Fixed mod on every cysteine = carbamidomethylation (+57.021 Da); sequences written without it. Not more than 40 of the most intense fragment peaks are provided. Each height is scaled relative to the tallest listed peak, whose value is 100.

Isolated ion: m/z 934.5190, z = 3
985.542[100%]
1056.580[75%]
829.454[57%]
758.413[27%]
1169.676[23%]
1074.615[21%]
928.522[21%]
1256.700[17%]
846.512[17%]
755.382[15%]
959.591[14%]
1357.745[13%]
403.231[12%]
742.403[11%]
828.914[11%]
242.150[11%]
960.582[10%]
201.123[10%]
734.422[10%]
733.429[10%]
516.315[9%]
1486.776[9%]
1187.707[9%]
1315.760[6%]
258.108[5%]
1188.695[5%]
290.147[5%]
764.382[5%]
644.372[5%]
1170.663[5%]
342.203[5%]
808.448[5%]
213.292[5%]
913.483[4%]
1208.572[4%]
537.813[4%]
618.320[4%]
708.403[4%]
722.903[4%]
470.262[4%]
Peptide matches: {"VFTKGTVLLDLQETSLAGVANQLLDR": "99%"}
Mods: none
Formula: C124H209N33O40
Intensity explained: 84%
Bond coverage: 18 of 25
From protein: Band 3 anion transport protein (SLC4A1, P02730)
Organism: Homo sapiens
Interpreted peaks:
y(2)	290.15
y(3)	403.23
y(4)	516.32
y(5)	644.37
y(6)	758.41
y(7)	829.45
y(8)	928.52
y(9)	985.54
y(10)	1056.58
y(11)	1169.68
y(12)	1256.70
y(13)	1357.75
y(14)	1486.78
b(7)	733.43
b(8)	846.51
b(9)	959.59
b(10)	1074.62
b(10)^2+	537.81
b(11)	1187.71
b(12)	1315.76
b(13)^2+	722.90
b(11)-NH3	1170.66
int. TV	201.12
int. LQ	242.15
int. QE	258.11
int. LLD	342.20
int. LDLQ	470.26

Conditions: Taxonomy: Homo sapiens. Experimental condition: material: lung tissue; clinical group: adjacent non-malignant lung tissue; method: nanoLC-MS/MS, Q Exactive Plus, data-dependent, label-free. The proteins underwent trypsin digestion. Fragmentation used: HCD.